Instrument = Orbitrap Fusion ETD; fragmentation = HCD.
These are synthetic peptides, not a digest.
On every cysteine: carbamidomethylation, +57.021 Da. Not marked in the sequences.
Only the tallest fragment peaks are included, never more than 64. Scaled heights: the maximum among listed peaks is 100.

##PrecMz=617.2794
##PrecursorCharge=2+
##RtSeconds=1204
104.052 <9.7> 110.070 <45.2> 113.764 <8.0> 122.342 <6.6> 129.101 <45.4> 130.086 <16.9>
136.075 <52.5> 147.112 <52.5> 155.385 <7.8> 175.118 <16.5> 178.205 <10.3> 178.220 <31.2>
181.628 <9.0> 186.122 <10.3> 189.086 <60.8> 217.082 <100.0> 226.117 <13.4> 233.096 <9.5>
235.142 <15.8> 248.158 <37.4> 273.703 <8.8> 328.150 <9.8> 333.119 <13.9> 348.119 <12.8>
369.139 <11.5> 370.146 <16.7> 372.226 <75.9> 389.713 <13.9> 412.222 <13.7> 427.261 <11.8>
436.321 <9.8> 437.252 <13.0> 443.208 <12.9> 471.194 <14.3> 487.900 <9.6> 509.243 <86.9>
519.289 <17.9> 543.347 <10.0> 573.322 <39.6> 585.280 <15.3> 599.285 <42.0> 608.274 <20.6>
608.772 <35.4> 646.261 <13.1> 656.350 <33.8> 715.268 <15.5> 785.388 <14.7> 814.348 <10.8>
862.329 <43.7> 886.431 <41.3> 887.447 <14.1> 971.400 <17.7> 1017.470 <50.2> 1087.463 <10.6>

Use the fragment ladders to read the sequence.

A neutral mass of 1232.544 Da follows from the precursor at m/z 617.2794 with charge 2+.

Series: y; read from: C-terminus; start: water plus a proton (19.018):
y1 147.112: +128.094 = K
y3 372.226: +225.114 = tentatively P + Q, order unknown
y4 519.289: +147.063 = F
y5 656.350: +137.061 = H
y6 785.388: +129.038 = E
y7 886.431: +101.043 = T
y8 1017.470: +131.039 = M
Step from the last y ion to MH+: 216.08 = tentatively D + T, or E + S, order unknown

b-ion ladder, read starting at the N-terminus, from a single proton (1.007):
b2 217.082: +216.075 = tentatively D + T, or E + S, order unknown
b3 348.119: +131.037 = M
b ion 715.268: +367.149 = an unread stretch
b ion 862.329: +147.061 = F
The gap from the last b ion to the whole peptide (MH+, less water) is 353.21, which corresponds to an unread stretch

The steps fix <216.075>MTEHF<225.114>K, where a mass stands for residues that they leave open.

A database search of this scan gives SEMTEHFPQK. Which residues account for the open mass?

The gap of 216.075 is SE, calculated 216.075.
The gap of 225.114 is PQ, calculated 225.111.
Total: 1232.550 Da calculated, 1232.544 Da from the precursor.

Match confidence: secure
Peak labels: 147.112 -> y1, 372.226 -> y3, 519.289 -> y4, 656.350 -> y5, 785.388 -> y6, 886.431 -> y7, 1017.470 -> y8, 509.243 -> y8(2+), 217.082 -> b2, 348.119 -> b3, 715.268 -> b6, 862.329 -> b7, 1087.463 -> b9, 129.101 -> y1-H2O, 130.086 -> y1-NH3, 471.194 -> b8-H2O(2+), 189.086 -> a2, 608.274 -> parent-H2O(2+), 608.772 -> parent-NH3(2+), 226.117 -> internal PQ, 233.096 -> internal MT, 104.052 -> M immonium, 110.070 -> H immonium, 887.447 -> y7 isotope